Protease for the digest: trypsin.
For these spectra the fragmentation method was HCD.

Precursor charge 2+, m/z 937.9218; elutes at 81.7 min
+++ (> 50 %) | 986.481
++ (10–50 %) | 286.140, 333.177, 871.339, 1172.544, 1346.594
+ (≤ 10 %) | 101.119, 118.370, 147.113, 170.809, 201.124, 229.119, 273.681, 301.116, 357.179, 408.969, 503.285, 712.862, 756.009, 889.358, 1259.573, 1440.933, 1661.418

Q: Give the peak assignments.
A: y1+ +K = 147.113; y3+ +GE = 333.177; y5+ +AV = 503.285; y10+ = 986.481; y12+ +GE = 1172.544; y13+ +S = 1259.573; b2+ +DL = 229.119; b3+ +G = 286.140; b4+ +A = 357.179; b10+ = 889.358; b10-H2O+ = 871.339; a2+ = 201.124; GAGD internal = 301.116

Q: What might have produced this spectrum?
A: DLGAGDSSGEPGAEEAVGEK (prob. 0.99)

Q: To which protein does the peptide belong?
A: Serine/threonine/tyrosine-interacting-like protein 2 (STYXL2, Q5VZP5), residues 560 to 579.